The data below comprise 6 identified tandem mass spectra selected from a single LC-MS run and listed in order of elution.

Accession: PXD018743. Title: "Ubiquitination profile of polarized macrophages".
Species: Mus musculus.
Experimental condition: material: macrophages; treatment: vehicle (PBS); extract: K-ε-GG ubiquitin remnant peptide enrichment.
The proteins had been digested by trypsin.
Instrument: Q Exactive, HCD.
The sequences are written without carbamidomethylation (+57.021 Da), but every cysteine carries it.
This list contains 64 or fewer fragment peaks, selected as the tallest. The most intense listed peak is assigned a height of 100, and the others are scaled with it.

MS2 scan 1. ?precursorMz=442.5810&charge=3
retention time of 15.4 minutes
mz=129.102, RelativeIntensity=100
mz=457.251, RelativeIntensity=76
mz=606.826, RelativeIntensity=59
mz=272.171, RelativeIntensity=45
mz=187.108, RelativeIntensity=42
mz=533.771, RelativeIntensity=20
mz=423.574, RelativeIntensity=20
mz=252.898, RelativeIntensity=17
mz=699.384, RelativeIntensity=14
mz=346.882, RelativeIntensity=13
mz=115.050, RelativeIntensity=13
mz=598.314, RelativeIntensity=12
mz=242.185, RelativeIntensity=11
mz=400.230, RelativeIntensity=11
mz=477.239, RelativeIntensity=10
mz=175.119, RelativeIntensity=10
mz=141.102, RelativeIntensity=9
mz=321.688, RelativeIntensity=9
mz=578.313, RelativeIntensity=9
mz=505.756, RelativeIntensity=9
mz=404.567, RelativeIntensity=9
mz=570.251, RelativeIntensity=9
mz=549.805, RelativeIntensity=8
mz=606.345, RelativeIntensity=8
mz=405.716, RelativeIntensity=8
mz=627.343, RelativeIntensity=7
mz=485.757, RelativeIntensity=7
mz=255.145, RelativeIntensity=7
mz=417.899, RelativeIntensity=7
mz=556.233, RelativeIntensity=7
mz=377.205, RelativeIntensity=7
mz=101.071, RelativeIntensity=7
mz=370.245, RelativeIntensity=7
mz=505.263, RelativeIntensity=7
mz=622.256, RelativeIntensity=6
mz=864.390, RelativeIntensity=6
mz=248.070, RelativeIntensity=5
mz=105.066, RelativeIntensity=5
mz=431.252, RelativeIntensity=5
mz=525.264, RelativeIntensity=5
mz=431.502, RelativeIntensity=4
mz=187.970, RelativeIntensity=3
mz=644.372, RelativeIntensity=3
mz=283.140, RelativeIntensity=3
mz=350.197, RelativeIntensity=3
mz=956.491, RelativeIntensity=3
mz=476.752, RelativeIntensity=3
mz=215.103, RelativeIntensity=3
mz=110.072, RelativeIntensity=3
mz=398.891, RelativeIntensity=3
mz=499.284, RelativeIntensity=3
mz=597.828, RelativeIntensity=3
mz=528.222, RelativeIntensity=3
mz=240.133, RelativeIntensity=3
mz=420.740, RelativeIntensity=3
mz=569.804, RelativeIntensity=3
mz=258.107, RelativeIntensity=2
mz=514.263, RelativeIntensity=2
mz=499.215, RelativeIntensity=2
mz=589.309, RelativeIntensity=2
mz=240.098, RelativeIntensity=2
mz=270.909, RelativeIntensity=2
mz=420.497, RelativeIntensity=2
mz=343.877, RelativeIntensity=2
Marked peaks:
  101.071 Imm-Q
  175.119 y1
  240.098 internal-QE-H2O
  242.185 b2
  255.145 y2-NH3
  258.107 internal-QE
  272.171 y2
  283.140 internal-GQP
  350.197 y5 2+
  370.245 b3
  400.230 y3
  405.716 y6-NH3 2+
  457.251 y4
  499.284 b4
  514.263 internal-KQEQ
  533.771 y8-H2O 2+
  597.828 y9-H2O 2+
  598.314 y9-NH3 2+
  606.826 y9 2+
  627.343 b5
  699.384 y5
  956.491 y7
ID: LKQEQK(+114.04)GQPR
Est. probability: 0.99
Modified residues: a diglycine remnant of ubiquitin on K6 | Protein match: Deubiquitinating protein VCPIP1 (Vcpip1, Q8CDG3) | Residues: 734-743 | Stretches of unproven order: none

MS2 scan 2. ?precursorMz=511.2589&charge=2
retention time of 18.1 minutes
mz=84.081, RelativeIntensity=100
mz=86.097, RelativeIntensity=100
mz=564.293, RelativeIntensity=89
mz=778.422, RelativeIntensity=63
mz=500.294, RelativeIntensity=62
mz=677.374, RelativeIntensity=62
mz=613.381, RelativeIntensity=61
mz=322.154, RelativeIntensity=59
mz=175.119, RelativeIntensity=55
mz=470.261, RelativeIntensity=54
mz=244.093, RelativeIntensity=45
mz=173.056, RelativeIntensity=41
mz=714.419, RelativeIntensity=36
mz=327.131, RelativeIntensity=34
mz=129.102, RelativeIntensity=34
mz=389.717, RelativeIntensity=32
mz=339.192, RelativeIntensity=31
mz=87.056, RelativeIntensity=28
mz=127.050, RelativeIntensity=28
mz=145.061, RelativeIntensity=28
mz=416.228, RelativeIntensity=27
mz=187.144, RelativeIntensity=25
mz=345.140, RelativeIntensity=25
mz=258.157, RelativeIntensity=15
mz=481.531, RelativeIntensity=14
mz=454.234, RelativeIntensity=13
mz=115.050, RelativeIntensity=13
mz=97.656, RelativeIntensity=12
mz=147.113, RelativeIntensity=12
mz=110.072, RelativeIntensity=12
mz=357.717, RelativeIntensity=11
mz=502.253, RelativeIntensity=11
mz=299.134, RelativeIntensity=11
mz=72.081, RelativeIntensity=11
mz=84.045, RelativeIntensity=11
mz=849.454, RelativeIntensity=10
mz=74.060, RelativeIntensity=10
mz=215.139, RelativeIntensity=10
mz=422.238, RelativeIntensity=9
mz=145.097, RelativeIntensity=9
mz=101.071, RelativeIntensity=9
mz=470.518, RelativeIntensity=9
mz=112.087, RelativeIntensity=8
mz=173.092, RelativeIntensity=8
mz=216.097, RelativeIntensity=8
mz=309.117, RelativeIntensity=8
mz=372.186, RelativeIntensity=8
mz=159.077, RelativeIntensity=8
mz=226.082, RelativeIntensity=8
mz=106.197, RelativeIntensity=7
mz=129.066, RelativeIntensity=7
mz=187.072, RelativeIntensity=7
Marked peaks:
  74.060 Imm-T
  86.097 Imm-L/I
  112.087 Imm-R-NH3
  145.061 a2
  145.097 internal-AT-CO
  159.077 internal-DA-CO
  173.056 b2
  173.092 internal-AT
  175.119 y1
  187.072 internal-DA
  187.144 internal-TL-CO
  215.139 internal-TL
  216.097 a3
  226.082 b3-H2O
  244.093 b3
  258.157 y2-CH4SO
  322.154 y2
  327.131 b4-H2O
  339.192 y4 2+
  345.140 b4
  357.717 y5-CH4SO 2+
  389.717 y5 2+
  416.228 y6-H2O 2+
  500.294 y3-CH4SO
  502.253 prec-H2O 2+
  564.293 y3
  613.381 y4-CH4SO
  677.374 y4
  778.422 y5
  849.454 y6
ID: GDATLK(+114.04)M(+15.99)R
Est. probability: 0.99
Modified residues: a diglycine remnant of ubiquitin on K6 and oxidation on M7 | Stretches of unproven order: G1-D2

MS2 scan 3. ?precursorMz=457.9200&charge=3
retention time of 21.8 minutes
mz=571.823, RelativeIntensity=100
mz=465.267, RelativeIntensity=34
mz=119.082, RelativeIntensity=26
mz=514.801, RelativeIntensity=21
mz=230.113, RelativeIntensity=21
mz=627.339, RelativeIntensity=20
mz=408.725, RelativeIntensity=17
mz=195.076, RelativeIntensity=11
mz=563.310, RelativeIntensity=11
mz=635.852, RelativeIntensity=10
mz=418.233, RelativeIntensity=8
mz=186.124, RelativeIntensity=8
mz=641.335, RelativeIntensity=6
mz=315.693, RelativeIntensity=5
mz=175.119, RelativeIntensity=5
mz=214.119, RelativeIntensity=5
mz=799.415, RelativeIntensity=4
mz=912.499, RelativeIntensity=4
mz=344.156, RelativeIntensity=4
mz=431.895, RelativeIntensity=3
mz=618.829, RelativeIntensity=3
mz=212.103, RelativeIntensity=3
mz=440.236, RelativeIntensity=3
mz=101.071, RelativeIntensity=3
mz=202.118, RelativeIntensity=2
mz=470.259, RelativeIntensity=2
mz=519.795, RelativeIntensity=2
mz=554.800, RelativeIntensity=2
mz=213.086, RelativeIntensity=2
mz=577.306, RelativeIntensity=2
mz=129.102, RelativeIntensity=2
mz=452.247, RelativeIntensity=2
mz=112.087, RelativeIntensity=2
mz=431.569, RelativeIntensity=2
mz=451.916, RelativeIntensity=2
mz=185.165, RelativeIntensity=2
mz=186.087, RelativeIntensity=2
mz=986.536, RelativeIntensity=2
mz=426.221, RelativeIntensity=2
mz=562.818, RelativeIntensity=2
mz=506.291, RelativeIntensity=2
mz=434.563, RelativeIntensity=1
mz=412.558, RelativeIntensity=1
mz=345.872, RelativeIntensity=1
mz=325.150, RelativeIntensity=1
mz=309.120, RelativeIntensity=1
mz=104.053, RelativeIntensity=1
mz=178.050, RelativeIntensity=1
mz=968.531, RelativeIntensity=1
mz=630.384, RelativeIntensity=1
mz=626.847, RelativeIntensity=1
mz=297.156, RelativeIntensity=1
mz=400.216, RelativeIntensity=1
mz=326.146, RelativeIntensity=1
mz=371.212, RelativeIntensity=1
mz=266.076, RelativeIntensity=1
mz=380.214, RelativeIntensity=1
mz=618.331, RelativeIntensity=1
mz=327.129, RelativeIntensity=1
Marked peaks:
  101.071 Imm-Q
  112.087 Imm-R-NH3
  175.119 y1
  186.124 internal-NV-CO
  202.118 a2
  212.103 b2-H2O
  213.086 b2-NH3
  214.119 internal-NV
  230.113 b2
  315.693 y4 2+
  326.146 b3-H2O
  327.129 b3-NH3
  344.156 b3
  371.212 y3-NH3
  380.214 y5 2+
  400.216 y6-NH3 2+
  408.725 y6 2+
  451.916 prec-H2O 3+
  452.247 prec-NH3 3+
  465.267 y7 2+
  506.291 y8-NH3 2+
  514.801 y8 2+
  562.818 y9-H2O 2+
  563.310 y9-NH3 2+
  571.823 y9 2+
  626.847 y10-H2O 2+
  627.339 y10-NH3 2+
  630.384 y4
  635.852 y10 2+
  799.415 y6-NH3
  912.499 y7-NH3
ID: TQNVLGEK(+114.04)GRR
Est. probability: 0.99
Modified residues: a diglycine remnant of ubiquitin on K8 | Protein match: Small ribosomal subunit protein uS3 (Rps3, P62908) | Residues: 55-65 | Stretches of unproven order: K8-R10

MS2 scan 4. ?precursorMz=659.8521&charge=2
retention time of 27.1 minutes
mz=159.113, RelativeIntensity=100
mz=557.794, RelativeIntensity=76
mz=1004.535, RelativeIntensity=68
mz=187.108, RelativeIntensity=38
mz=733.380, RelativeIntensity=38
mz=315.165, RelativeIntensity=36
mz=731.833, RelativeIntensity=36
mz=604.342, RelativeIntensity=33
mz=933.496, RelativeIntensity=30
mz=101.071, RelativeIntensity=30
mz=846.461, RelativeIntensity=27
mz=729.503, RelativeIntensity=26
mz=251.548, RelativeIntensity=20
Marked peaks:
  101.071 Imm-Q
  159.113 a2
  187.108 b2
  315.165 b3
  557.794 y9-H2O 2+
  604.342 y4
  733.380 y5
  846.461 y6
  933.496 y7
  1004.535 y8
ID: SVQASLESQK(+114.04)K
Est. probability: 0.85
Could also be: SVQASLESQKK(+114.04) (0.15)
Too few site-determining ions to place the modification firmly.
Modified residues: a diglycine remnant of ubiquitin on K10 | Protein match: Tumor necrosis factor alpha-induced protein 3 (Tnfaip3, Q60769) | Residues: 72-82 | Stretches of unproven order: S1-V2, S8-K11

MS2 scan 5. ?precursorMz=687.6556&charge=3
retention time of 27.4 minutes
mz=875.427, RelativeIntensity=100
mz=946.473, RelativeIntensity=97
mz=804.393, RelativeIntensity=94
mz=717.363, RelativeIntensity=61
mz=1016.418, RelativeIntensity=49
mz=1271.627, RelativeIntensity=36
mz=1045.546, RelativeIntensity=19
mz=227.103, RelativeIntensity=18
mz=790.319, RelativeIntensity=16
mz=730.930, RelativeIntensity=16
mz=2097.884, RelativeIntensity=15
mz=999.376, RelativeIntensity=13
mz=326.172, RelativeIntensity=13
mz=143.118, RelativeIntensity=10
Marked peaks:
  227.103 internal-PE
  326.172 internal-PEV
  717.363 y5
  790.319 b8
  804.393 y6
  875.427 y7
  946.473 y8
  999.376 b10-NH3
  1016.418 b10
  1045.546 y9
  1271.627 y11
ID: VSTNGSEDPEVAASGENK(+114.04)R
Est. probability: 0.90
Modified residues: a diglycine remnant of ubiquitin on K18 | Protein match: E3 ubiquitin-protein ligase Itchy (Itch, Q8C863) | Residues: 175-193 | Stretches of unproven order: V1-D8, P9-E10, G15-R19

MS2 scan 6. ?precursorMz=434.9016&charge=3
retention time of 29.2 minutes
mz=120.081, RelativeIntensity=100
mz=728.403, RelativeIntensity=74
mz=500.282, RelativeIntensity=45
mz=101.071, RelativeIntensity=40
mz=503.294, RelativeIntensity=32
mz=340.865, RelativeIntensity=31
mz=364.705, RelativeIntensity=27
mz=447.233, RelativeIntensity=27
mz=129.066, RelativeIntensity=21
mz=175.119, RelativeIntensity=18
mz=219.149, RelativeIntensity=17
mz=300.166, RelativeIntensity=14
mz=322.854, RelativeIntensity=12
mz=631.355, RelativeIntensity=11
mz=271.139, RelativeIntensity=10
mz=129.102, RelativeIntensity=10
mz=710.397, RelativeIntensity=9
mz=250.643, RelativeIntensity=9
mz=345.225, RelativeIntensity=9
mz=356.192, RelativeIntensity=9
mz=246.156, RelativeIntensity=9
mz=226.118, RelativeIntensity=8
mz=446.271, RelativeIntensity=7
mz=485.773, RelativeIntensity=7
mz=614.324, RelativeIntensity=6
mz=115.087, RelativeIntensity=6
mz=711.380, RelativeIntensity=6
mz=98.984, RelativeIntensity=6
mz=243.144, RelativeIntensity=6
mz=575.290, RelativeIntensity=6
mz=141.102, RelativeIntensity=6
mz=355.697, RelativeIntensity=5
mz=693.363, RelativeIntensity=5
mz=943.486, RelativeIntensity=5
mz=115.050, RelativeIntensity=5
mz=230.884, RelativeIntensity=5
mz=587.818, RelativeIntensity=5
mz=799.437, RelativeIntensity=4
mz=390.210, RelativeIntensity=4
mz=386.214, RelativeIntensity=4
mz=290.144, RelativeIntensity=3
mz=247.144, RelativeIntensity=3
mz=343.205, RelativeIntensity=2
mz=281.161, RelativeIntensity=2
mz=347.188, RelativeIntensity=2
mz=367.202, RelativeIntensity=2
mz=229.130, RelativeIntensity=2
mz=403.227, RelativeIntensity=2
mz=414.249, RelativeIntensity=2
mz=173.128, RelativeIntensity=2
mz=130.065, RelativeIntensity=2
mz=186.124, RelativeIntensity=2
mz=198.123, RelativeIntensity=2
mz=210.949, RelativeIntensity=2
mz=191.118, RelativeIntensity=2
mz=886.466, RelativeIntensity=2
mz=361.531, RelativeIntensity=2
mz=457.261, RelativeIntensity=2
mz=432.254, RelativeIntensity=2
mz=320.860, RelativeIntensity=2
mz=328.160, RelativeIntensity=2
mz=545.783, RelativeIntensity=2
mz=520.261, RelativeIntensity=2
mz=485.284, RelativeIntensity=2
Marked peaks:
  101.071 a2
  120.081 Imm-F
  129.066 b2
  175.119 y1
  198.123 internal-PQ-CO
  226.118 internal-PQ
  229.130 y2-NH3
  243.144 y5-H2O 2+
  246.156 y2
  300.166 internal-GK(+114.04)
  328.160 b6-NH3 2+
  345.225 y3
  355.697 y7-H2O 2+
  356.192 y7-NH3 2+
  364.705 y7 2+
  446.271 y4
  447.233 internal-FGK(+114.04)
  485.284 y5-H2O
  485.773 y8 2+
  503.294 y5
  575.290 b5
  587.818 y10 2+
  614.324 y6-NH3
  631.355 y6
  710.397 y7-H2O
  711.380 y7-NH3
  728.403 y7
ID: GAFGK(+114.04)PQGTVAR
Est. probability: 0.99
Modified residues: a diglycine remnant of ubiquitin on K5 | Stretches of unproven order: G1-A2, F3-G4